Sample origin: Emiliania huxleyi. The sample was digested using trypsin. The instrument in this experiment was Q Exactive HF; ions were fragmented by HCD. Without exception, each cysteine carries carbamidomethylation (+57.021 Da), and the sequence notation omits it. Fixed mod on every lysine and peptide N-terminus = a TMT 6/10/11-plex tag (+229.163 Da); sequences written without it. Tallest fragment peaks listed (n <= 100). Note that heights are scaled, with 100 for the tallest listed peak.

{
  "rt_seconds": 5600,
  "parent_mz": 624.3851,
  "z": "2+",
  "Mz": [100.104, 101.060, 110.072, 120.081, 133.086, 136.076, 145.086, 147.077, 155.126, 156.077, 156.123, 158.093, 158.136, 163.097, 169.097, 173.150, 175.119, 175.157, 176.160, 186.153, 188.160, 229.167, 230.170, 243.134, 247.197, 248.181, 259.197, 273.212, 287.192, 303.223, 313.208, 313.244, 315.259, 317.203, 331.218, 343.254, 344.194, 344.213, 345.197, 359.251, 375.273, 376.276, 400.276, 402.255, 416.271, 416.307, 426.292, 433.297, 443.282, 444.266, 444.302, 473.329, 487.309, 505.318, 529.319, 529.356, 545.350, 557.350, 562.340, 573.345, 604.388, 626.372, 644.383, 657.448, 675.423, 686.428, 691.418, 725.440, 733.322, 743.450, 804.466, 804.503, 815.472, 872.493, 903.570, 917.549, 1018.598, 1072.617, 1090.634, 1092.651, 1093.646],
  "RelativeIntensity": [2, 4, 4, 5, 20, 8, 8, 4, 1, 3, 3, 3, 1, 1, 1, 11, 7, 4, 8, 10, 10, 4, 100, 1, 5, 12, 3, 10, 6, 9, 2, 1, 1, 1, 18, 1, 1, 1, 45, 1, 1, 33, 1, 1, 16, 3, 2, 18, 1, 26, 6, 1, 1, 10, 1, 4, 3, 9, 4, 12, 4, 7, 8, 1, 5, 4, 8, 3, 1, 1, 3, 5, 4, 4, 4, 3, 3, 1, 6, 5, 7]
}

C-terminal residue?
K, that is, lysine.

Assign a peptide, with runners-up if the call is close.
- DVISVEK (prob. 99%)

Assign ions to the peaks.
230.170 tag ion
317.203 a1
345.197 b1
359.251 y1-NH3
376.276 y1
416.271 a2
443.282 y6-H2O(2+)
444.266 b2
487.309 y2-H2O
505.318 y2
529.356 a3
557.350 b3
604.388 y3
626.372 b4-H2O
644.383 b4
691.418 y4
725.440 b5-H2O
743.450 b5
804.503 y5
872.493 b6
903.570 y6

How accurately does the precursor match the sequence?
Against the calculated m/z of 624.3842, the error is +1.4 ppm.

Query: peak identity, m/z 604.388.
m/z 604.388: y3, the last 3 residues (VEK), charge 1+.

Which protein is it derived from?
Methylenetetrahydrofolate dehydrogenase (EMIHUDRAFT_413904, R1BZZ1), residues 106 to 112; number of other genes with the same peptide: 1.

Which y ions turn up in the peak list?
y1, y2, y3, y4, y5 and y6.